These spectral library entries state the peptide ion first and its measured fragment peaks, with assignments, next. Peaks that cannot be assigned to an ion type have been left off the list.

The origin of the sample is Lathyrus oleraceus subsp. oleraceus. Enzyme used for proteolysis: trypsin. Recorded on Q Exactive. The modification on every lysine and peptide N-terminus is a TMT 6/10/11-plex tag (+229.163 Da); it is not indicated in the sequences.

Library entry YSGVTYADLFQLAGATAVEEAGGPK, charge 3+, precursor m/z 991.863
'120.081','1993' <immonium F>
'136.076','1964' <immonium Y>
'155.081','599' <internal-GP>
'201.123','283' <internal-VT>
'229.118','313' <internal-DL>
'230.170','3206' <cleaved tag>
'242.150','309' <internal-QL>
'276.134','906' <internal-FQ>
'283.140','312' <internal-AGGP>
'350.134','864' <internal-YAD>
'376.276','1510' <y1>
'393.233','362' <b1>
'451.183','538' <internal-TYAD>
'473.328','3235' <y2>
'530.350','1921' <y3>
'537.287','660' <b3>
'587.372','3030' <y4>
'608.361','566' <a4>
'636.355','2627' <b4>
'658.408','1676' <y5>
'719.390','1283' <b5-H2O>
'737.404','3289' <b5>
'882.459','2783' <b6-H2O>
'898.482','306' <y7-H2O>
'900.466','2258' <b6>
'916.495','1287' <y7>
'971.504','2512' <b7>
'1015.565','968' <y8>
'1086.528','10000' <b8>
'1187.654','339' <y10>
'1199.615','3875' <b9>
'1315.701','645' <y12>
'1346.687','1014' <b10>
'1474.747','836' <b11>
'1587.829','1041' <b12>
Chance of being right: 0.99